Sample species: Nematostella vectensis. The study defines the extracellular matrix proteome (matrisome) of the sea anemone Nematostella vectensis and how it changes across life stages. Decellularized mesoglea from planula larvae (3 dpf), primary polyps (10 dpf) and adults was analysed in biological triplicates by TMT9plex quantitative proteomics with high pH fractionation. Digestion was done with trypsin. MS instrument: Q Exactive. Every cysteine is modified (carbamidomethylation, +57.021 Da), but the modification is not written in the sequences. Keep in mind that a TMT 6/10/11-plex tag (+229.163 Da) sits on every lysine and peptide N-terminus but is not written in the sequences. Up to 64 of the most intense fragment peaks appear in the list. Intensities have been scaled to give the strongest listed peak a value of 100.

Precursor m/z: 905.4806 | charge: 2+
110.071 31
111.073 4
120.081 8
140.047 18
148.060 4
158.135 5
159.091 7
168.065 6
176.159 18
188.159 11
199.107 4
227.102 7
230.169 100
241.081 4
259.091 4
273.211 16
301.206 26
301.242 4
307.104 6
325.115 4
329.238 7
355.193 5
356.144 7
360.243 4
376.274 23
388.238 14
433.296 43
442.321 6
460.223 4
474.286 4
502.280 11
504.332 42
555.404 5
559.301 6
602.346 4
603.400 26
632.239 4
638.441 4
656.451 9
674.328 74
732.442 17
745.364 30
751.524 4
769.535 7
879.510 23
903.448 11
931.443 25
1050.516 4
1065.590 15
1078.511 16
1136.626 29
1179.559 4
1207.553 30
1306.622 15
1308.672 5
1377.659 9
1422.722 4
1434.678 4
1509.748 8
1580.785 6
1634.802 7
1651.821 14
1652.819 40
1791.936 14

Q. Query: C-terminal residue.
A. Lysine [K].

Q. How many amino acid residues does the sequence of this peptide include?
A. Length: 13 residues.

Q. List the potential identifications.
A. ASNGDAWFEVAGK [firm]

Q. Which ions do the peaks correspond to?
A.
230.169,cleaved tag
674.328,b5
433.296,y2
504.332,y3
1207.553,b9
745.364,b6
1136.626,y8
603.400,y4
301.206,b1
931.443,b7
376.274,y1
879.510,y6
732.442,y5
1078.511,b8
273.211,a1
1306.622,b10
1065.590,y7
388.238,b2
903.448,a7
502.280,b3
1377.659,b11
1509.748,y12
120.081,F immonium
159.091,W immonium
559.301,b4
1308.672,y10
474.286,a3
360.243,a2
1050.516,a8
1434.678,b12
1422.722,y11
1179.559,a9

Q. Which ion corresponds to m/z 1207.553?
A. m/z 1207.553 is identified as b9, representing the first 9 residues (ASNGDAWFE), charge 1+.

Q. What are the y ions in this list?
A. y1, y2, y3, y4, y5, y6, y7, y8, y10, y11 and y12.

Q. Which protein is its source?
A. Stress-70 protein, mitochondrial (NEMVEDRAFT_v1g86017, A7RLN7), residues 106 to 118.

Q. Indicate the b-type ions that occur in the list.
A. b1, b2, b3, b4, b5, b6, b7, b8, b9, b10, b11 and b12.